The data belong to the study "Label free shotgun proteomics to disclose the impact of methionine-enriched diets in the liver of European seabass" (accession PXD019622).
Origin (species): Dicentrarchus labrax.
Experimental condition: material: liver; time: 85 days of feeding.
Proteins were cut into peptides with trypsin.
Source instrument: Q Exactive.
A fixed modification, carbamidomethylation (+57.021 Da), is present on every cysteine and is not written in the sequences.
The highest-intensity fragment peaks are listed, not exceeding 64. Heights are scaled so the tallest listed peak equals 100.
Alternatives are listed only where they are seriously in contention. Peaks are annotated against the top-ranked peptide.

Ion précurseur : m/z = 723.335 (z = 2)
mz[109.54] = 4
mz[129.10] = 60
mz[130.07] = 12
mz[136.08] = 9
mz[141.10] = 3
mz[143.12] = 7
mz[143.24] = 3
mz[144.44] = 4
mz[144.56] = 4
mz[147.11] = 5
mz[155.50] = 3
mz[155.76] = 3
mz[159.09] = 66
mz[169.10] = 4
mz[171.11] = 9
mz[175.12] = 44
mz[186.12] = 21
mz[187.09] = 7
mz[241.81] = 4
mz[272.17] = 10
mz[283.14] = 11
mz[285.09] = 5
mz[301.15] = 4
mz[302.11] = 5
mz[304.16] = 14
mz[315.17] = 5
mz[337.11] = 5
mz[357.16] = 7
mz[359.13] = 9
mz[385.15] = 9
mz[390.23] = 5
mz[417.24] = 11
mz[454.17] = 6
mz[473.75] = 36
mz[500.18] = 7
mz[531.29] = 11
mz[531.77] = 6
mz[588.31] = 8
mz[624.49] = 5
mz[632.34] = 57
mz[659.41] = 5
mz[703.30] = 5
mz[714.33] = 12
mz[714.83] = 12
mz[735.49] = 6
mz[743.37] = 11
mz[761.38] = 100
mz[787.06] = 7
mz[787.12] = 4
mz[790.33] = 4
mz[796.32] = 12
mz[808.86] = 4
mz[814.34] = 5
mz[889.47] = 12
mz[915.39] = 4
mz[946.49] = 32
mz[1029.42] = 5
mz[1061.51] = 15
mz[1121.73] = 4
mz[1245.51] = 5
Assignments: 175.12 is y1 +R; 304.16 is y2 +E; 417.24 is y3 +I; 531.29 is y4 +N; 632.34 is y5 +T; 761.38 is y6 +E; 889.47 is y7 +K; 946.49 is y8 +G; 473.75 is y8²⁺; 1061.51 is y9 +D; 385.15 is b3 +(-17.03)-QSW; 500.18 is b4 +D; 814.34 is b7 +GKE; 1029.42 is b9 +TN; 743.37 is y6-H2O; 796.32 is b7-H2O; 357.16 is a3; 714.33 is precursor-H2O²⁺; 714.83 is precursor-NH3²⁺; 186.12 is internal-GK; 301.15 is internal-DGK; 302.11 is internal-WD; 315.17 is internal-GKE; 359.13 is internal-WDG; 159.09 is imm(W)
Suggested sequence: (-17.03)-QSWDGKETNIER, probability 99%
Formula: C61H92N18O23; Explained intensity: 68%; Backbone bonds with an ion: 9 of 11; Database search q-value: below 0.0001; Protein: Cellular retinoic acid-binding protein 1 (A0A8C4HPY6); Protein's organism: Dicentrarchus labrax; Order taken from the database: Q1-W3